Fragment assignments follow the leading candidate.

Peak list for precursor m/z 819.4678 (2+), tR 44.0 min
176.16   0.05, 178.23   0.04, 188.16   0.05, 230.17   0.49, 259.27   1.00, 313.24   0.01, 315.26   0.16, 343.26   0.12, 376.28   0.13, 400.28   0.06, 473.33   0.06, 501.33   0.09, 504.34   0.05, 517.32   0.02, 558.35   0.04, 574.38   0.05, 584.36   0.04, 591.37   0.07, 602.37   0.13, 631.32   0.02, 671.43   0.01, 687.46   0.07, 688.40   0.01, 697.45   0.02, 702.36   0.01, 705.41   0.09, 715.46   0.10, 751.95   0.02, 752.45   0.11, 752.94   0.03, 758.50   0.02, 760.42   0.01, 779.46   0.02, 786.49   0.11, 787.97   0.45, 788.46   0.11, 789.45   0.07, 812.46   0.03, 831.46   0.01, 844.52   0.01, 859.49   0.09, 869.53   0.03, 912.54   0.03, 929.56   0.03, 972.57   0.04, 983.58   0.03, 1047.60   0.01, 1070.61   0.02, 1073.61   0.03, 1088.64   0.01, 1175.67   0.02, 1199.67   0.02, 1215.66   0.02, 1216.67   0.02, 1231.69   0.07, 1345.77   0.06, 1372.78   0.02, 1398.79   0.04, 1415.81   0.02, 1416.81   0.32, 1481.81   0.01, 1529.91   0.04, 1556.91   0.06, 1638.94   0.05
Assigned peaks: 230.17 is cleaved tag; 315.26 is a1+; 602.37 is b4+; 376.28 is y1+; 343.26 is b1+; 786.49 is b6+; 715.46 is b5+; 859.49 is y6-CH4SO+; 501.33 is b3+; 705.41 is y4+; 591.37 is y3+; 687.46 is a5+; 1231.69 is y10-CH4SO+; 400.28 is b2+; 473.33 is a3+; 504.34 is y2+; 574.38 is a4+; 584.36 is b4-H2O+; 972.57 is y7-CH4SO+; 869.53 is b7-CH4SO+; 1073.61 is y8-CH4SO+; 983.58 is b8-CH4SO+; 758.50 is a6+; 1070.61 is b9-CH4SO+; 697.45 is b5-H2O+
Top candidate: (+229.16)-IGTTLAM(+15.99)NSQK(+229.16), probability 0.99
Modified residues: a TMT 6/10/11-plex tag on the N-terminus, oxidation on M7 and a TMT 6/10/11-plex tag on K11; Precursor mass error: -0.8 ppm; Explained intensity: 42%; Taxon: Bacillus subtilis; Measured neutral mass: 1636.921 Da; Residues whose order the peaks leave open: none

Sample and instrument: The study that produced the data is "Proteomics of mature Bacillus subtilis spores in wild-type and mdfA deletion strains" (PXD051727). The specimen is from Bacillus subtilis PY79. Proteins were digested with trypsin. The measurements were made on Orbitrap Fusion.